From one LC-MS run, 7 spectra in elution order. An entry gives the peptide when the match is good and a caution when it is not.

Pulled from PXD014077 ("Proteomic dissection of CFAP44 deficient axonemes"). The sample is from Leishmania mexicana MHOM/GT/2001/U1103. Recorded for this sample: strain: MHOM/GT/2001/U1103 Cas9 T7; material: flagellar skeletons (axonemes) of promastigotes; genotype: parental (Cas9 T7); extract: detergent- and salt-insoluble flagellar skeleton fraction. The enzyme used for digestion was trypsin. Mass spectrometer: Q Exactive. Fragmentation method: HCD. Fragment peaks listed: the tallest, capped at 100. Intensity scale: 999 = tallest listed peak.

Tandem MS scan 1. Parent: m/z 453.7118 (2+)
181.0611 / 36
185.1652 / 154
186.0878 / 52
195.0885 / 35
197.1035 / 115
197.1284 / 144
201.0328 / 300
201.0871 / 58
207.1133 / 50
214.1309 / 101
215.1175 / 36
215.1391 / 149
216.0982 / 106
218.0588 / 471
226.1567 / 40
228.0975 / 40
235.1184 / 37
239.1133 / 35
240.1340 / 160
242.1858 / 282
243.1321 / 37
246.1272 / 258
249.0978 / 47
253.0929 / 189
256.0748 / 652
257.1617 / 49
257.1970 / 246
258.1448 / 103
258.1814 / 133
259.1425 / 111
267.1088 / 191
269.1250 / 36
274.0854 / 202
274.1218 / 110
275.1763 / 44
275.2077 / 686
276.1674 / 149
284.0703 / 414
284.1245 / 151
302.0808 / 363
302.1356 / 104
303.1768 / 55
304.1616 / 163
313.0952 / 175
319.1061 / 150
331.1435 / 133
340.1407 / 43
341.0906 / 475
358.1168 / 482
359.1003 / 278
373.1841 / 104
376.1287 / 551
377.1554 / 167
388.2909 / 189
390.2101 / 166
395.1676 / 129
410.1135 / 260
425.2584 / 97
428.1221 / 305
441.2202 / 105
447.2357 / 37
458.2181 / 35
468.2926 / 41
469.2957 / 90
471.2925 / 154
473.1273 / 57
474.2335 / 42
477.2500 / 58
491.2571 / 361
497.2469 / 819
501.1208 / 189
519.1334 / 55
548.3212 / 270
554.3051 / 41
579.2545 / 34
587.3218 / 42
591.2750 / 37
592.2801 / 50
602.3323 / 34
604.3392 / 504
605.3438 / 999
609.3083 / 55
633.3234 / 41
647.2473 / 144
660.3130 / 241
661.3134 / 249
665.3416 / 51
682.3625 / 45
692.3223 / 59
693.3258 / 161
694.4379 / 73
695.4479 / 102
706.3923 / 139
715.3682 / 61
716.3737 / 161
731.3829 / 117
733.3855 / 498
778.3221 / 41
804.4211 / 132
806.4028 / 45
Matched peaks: y2 +KK 275.21; y3 +I 388.29; y4 +C[+57.0215] 548.32; y5 +G 605.34; y5 2+ 303.18; y6 +T 706.39; b2 +C[+39.9949]G 201.03; b3 +T 302.08; b4 +G 359.10; b5 +C[+57.0215] 519.13; y2-H2O 257.20; y2-NH3 258.18; b3-H2O 284.07; b4-H2O 341.09; b5-H2O 501.12; a3 274.09; int(GTG) 216.10; int(TGC[+57.0215]) 319.11; int(GC[+57.0215]I) 331.14; int(GTGC[+57.0215]) 376.13
Leading candidate: C[+39.9949]GTGC[+57.0215]IKK
Probability: 0.60

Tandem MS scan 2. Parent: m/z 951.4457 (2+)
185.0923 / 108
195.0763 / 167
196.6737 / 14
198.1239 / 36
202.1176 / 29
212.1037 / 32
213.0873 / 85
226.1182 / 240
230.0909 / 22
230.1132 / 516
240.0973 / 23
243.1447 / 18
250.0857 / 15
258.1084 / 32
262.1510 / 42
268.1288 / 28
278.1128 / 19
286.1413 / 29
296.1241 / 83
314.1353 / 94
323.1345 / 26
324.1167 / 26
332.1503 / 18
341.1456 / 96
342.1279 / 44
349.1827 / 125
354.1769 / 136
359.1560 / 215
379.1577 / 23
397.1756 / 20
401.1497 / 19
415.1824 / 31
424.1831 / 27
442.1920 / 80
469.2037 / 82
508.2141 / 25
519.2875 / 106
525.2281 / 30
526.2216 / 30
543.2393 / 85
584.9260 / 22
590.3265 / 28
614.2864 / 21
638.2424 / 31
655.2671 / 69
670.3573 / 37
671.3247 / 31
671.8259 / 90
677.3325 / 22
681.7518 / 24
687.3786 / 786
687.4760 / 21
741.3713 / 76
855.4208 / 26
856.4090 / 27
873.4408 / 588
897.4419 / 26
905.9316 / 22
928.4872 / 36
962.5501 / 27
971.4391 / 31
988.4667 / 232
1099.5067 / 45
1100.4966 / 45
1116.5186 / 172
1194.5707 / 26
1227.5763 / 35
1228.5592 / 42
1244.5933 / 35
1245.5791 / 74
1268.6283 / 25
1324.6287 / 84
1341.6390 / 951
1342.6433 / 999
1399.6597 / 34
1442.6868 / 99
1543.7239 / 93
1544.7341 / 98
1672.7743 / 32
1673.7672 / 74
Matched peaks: y2 +SR 262.15; y3 +S 349.18; y5 +GL 519.29; y6 +A 590.33; y7 +P 687.38; y9 +GE 873.44; y10 +N[+0.9840] 988.47; y11 +Q 1116.52; y12 +Q 1244.59; y13 +P 1341.64; y13 2+ 671.32; y14 +T 1442.69; y15 +T 1543.72; y16 +E 1672.77; b2 +TQ 230.11; b3 +E 359.16; y7-NH3 670.36; y9-NH3 856.41; y10-NH3 971.44; y11-NH3 1099.51; y12-NH3 2+ 614.29; b2-H2O 212.10; b2-NH3 213.09; b3-H2O 341.15; b3-NH3 342.13; b4-H2O 442.19; b5-H2O 543.24; a2 202.12; int(PQ-CO) 198.12; int(PQ) 226.12; int(QE-H2O) 240.10; int(QE) 258.11; int(PQQ) 354.18; int(PQQN[+0.9840]) 469.20; int(PQQN[+0.9840]G) 526.22; int(PQQN[+0.9840]GE) 655.27; y13 isotope 1342.64; y15 isotope 1544.73
Leading candidate: TQETTPQQN[+0.9840]GEPAGLSSR
Probability: 0.99

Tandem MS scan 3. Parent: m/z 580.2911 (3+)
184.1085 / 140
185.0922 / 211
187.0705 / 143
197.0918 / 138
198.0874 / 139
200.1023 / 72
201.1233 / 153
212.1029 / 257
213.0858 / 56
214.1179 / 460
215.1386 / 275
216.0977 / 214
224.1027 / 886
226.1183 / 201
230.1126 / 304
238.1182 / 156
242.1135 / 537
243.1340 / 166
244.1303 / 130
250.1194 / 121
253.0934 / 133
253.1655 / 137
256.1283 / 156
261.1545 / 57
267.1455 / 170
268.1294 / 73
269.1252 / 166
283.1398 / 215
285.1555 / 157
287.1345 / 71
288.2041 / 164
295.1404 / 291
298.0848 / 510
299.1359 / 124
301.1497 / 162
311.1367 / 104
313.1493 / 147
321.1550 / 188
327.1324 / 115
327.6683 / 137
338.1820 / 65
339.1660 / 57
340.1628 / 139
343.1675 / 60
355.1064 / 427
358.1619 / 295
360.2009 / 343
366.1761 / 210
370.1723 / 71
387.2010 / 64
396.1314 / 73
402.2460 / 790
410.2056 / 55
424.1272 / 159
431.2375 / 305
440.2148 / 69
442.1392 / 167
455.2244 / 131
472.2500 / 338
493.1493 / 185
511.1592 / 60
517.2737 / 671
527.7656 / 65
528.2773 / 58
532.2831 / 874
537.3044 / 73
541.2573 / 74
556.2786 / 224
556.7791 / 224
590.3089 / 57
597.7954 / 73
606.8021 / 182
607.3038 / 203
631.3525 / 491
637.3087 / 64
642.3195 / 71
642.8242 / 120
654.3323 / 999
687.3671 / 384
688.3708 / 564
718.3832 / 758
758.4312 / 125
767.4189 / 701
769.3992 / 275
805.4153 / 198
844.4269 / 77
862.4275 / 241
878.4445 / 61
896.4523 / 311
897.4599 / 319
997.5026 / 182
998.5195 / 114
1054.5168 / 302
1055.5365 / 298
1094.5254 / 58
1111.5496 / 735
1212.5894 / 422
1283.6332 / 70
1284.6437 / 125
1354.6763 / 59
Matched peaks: y2 +IR 288.20; y3 +N 402.25; y4 +D 517.27; y5 +H 654.33; y5 2+ 327.67; y6 +L 767.42; y7 +E 896.45; y8 +T 997.50; y9 +G 1054.52; y9 2+ 527.77; y10 +G 1111.55; y10 2+ 556.28; y11 +T 1212.59; y11 2+ 606.80; y12 +A 1283.63; y12 2+ 642.32; y13 +A 1354.68; b3 +GPS 242.11; b4 +A 313.15; b6 +AA 455.22; y5-NH3 637.31; y7-H2O 878.44; y7-NH3 2+ 440.21; y10-NH3 1094.53; y11-H2O 2+ 597.80; b3-H2O 224.10; b4-H2O 295.14; b5-H2O 366.18; a3 214.12; a4 285.16; int(TGG-H2O) 198.09; int(SAA-H2O) 212.10; int(TGG) 216.10; int(AAT-H2O) 226.12; int(SAA) 230.11; int(PSA-H2O) 238.12; int(AAT) 244.13; int(PSA) 256.13; int(ATGG) 287.13; int(SAAA) 301.15; y10 2+ isotope 556.78; y11 2+ isotope 607.30; y12 2+ isotope 642.82; y7 isotope 897.46; y12 isotope 1284.64
Leading candidate: GPSAAAATGGTELHDNIR with an M+1 precursor
Probability: 0.99

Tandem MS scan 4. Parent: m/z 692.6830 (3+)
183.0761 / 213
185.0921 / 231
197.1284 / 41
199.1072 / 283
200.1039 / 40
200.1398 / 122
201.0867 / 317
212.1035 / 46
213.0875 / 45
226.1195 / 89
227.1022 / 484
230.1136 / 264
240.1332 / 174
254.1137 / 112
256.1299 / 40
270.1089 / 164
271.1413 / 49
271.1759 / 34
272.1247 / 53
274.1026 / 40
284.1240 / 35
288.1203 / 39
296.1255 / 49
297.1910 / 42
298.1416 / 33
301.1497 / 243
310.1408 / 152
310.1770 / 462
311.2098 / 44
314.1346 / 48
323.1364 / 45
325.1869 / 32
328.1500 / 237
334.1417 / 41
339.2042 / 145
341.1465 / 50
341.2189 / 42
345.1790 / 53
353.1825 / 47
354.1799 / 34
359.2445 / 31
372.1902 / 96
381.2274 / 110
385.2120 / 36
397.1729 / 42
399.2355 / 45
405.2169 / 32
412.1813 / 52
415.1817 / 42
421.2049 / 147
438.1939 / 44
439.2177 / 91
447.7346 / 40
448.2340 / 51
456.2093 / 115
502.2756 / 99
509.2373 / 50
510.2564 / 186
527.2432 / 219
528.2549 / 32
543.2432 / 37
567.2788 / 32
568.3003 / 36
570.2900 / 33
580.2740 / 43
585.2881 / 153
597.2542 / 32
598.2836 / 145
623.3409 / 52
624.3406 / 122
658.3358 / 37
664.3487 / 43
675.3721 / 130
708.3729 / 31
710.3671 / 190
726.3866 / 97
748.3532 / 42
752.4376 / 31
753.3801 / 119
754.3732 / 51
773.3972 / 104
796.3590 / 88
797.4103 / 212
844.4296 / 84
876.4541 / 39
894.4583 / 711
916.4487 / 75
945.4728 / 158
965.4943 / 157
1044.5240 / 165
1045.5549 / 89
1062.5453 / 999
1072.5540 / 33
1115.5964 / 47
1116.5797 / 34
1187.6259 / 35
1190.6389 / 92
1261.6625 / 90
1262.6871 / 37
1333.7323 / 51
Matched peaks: y2 +YK 310.18; y3 +E 439.22; y4 +A 510.26; y5 +L 623.34; y6 +S 710.37; y7 +S 797.41; y8 +P 894.46; y8 2+ 447.73; y9 +A 965.49; y10 +P 1062.55; y11 +K 1190.64; y12 +A 1261.66; b2 +EA 201.09; b3 +S 288.12; y3-H2O 421.20; y8-H2O 876.45; y10-H2O 1044.52; b2-H2O 183.08; b3-H2O 270.11; b6-H2O 597.25; b8-H2O 796.36; int(SP) 185.09; int(PE-CO) 199.11; int(QA) 200.10; int(AK) 200.14; int(TQ-H2O) 212.10; int(PE) 227.10; int(TQ) 230.11; int(PSS-H2O) 254.11; int(ASP) 256.13; int(QAA) 271.14; int(AAK) 271.18; int(PSS) 272.12; int(SPE-H2O) 296.13; int(AKP) 297.19; int(TQA) 301.15; int(PET-H2O) 310.14; int(SPE) 314.13; int(PET) 328.15; int(PAPS) 353.18; int(TQAA) 372.19; int(QAAK) 399.24; int(SPET) 415.18; int(PETQ) 456.21; int(PETQA) 527.24; int(PSSLAE) 585.29; int(PETQAA) 598.28; y8 2+ isotope 448.23; y5 isotope 624.34
Leading candidate: EASPETQAAKPAPSSLAEYK with an M+1 precursor
Probability: 0.99

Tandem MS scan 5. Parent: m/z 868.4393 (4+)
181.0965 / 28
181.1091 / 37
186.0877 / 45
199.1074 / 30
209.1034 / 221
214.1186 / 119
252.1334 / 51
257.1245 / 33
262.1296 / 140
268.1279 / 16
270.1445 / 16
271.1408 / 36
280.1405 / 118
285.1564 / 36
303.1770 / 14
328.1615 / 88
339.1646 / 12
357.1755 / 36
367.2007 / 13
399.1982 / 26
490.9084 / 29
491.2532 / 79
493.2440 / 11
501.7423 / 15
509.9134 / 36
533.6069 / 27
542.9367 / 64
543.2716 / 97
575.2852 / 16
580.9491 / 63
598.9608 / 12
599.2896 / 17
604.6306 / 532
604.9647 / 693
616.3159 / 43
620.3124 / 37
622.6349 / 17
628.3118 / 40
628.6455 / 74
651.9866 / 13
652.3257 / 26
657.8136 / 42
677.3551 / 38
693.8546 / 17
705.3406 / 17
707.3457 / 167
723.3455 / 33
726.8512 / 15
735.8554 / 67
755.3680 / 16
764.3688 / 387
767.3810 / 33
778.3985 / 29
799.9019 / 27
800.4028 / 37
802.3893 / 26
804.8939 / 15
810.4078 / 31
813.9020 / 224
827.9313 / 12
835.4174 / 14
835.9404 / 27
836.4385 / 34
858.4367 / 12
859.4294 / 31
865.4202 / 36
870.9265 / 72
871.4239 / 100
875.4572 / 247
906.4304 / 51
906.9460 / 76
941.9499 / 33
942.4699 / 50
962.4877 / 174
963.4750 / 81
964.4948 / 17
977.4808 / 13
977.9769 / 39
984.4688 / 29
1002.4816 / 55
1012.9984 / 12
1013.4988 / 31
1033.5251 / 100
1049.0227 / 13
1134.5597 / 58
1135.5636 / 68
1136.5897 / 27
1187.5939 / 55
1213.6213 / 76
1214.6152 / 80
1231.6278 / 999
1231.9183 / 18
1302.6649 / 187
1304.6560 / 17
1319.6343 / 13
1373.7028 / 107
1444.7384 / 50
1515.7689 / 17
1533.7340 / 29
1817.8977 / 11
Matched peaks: y3 +GAR 303.18; y5 +ST 491.25; y7 +SV 677.36; y9 +PT 875.46; y10 +S 962.49; y11 +A 1033.53; y13 +PT 1231.63; y13 2+ 616.32; y14 +A 1302.66; y15 +A 1373.70; y16 +A 1444.74; y17 +A 1515.77; b2 +HA 209.10; b3 +A 280.14; b7 620.31; b8 +S 707.35; b10 +AS 865.42; b11 +H 1002.48; b11 2+ 501.74; b15 2+ 657.81; b17 2+ +VG 735.86; b17 3+ 490.91; b18 2+ +G 764.37; b18 3+ 509.91; b19 2+ +V 813.90; b19 3+ 542.94; b20 2+ +N 870.93; b20 3+ 580.95; b21 3+ +A 604.63; b22 2+ +A 941.95; b22 3+ 628.31; b23 2+ +A 977.48; b23 3+ 651.99; b24 2+ +A 1013.00; y9-NH3 858.44; y13-H2O 1213.62; b3-H2O 262.13; b11-H2O 984.47; b17-H2O 2+ 726.85; b18-H2O 2+ 755.37; b19-H2O 2+ 804.89; a2 181.11; int(PT-H2O) 181.10; int(NA) 186.09; int(PT) 199.11; int(VN) 214.12; int(PAT-H2O) 252.13; int(NAA) 257.12; int(PAT) 270.14; int(GVN) 271.14; int(VNA) 285.16; int(GGVN) 328.16; int(PTAS) 357.18; b19 3+ isotope 543.27; b21 3+ isotope 604.96; b22 3+ isotope 628.65; b23 3+ isotope 652.33; b20 2+ isotope 871.42; b23 2+ isotope 977.98; b24 2+ isotope 1013.50; y13-H2O isotope 1214.62
Leading candidate: HAAPATASASHPASGVGGVNAAAAAAAPTASPTSVSTGAR with an M+2 precursor
Probability: 0.99

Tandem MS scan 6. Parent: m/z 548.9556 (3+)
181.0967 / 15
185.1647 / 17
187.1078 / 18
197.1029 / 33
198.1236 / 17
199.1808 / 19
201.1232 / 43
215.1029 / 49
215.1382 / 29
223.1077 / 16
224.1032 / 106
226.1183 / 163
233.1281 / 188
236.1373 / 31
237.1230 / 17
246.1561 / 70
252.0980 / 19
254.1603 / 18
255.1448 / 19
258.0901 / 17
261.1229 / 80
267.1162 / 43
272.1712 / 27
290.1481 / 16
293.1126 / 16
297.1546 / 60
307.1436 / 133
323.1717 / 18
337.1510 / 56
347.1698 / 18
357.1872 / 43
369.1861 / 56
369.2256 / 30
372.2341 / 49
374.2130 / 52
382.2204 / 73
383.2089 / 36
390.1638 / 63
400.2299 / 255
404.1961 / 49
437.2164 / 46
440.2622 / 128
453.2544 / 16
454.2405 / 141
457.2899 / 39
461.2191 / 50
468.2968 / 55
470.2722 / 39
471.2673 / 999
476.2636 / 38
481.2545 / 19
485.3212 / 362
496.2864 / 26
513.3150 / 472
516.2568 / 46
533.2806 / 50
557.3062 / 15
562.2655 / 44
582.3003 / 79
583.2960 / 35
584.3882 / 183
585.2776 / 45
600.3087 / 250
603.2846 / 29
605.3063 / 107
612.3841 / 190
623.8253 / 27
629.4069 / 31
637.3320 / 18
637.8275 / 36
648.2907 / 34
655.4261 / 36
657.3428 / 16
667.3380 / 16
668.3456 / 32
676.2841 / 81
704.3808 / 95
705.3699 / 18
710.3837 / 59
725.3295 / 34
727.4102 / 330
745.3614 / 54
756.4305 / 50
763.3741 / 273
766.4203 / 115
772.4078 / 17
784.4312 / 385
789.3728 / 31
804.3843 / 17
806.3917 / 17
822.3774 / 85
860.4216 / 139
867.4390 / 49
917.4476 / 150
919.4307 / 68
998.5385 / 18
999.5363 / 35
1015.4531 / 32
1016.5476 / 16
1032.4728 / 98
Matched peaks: y2 +AR 246.16; y3 +Q 374.21; y4 +P 471.27; y4 2+ 236.14; y5 +E 600.31; y6 +Y 763.37; y7 +P 860.42; y8 +G 917.45; y9 +D 1032.47; b4 400.23; b5 +I 513.32; b6 +V 612.38; b7 +D 727.41; b8 +G 784.43; y3-NH3 357.19; y4-H2O 453.25; y4-NH3 454.24; y5-H2O 582.30; y6-H2O 745.36; y9-NH3 1015.45; b2-NH3 197.10; b4-H2O 382.22; b5-NH3 496.29; b7-NH3 710.38; b8-H2O 766.42; a4 372.23; a5 485.32; a6 584.39; int(VS) 187.11; int(PQ-CO) 198.12; int(SI) 201.12; int(VD) 215.10; int(PQ) 226.12; int(PY-CO) 233.13; int(PY) 261.12; int(YE) 293.11; int(PQA) 297.15; int(PYE) 390.16
Leading candidate: RGVSIVDGPYEPQAR with an M+1 precursor
Probability: 0.99

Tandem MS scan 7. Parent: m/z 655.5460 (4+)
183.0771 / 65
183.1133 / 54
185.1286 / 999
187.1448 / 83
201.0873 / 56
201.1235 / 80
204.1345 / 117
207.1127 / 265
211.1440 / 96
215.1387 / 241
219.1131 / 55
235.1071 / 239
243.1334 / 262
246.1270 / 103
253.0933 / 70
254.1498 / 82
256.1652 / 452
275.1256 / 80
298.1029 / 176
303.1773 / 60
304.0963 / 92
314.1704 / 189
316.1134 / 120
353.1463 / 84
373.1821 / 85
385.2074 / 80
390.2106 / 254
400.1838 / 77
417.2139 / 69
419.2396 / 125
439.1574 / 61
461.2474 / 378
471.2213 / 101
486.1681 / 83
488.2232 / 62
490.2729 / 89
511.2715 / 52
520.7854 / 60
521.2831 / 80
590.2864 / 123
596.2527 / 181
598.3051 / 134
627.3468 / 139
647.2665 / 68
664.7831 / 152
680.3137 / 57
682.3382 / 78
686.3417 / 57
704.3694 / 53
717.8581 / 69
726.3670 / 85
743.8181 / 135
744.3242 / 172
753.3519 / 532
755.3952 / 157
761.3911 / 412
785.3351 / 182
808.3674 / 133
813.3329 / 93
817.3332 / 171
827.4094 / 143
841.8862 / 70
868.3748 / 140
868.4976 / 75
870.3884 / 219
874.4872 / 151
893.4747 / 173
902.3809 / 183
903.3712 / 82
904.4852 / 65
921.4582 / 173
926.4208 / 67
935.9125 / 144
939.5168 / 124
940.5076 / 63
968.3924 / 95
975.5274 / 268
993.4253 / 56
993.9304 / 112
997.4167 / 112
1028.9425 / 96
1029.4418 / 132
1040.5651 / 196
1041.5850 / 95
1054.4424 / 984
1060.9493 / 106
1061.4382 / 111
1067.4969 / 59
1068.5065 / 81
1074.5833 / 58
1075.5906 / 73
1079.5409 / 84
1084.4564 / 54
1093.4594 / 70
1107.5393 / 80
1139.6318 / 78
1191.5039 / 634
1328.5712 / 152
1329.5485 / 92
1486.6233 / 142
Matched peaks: y2 +QR 303.18; y3 +S 390.21; y4 +A 461.25; y5 +E 590.29; y6 +Y 753.35; y7 +D 868.37; y8 +E 997.42; y9 +G 1054.44; y10 +H 1191.50; y10 2+ 596.25; y11 +H 1328.57; y11 2+ 664.78; y13 +GT 1486.62; y13 2+ 743.82; y14 2+ +M[+15.9949] 817.33; y16 2+ +GL 902.38; y19 2+ +ADM 1060.95; b2 +LA 185.13; b3 +A 256.17; y3-NH3 373.18; y14-CH4SO 2+ 785.34; y16-CH4SO 2+ 870.39; y19-CH4SO 2+ 1028.94; int(EA-H2O) 183.08; int(EA) 201.09; int(LE-CO) 215.14; int(LE) 243.13; int(HH) 275.13; int(EAD-H2O) 298.10; int(DMG) 304.10; int(ALE) 314.17; int(EAD) 316.11; int(AALE) 385.21; int(HGED) 439.16; y13 2+ isotope 744.32; y19-CH4SO 2+ isotope 1029.44
Leading candidate: LAALEADMGLM[+15.9949]GTHHGEDYEASQR with an M+1 precursor
Probability: 0.98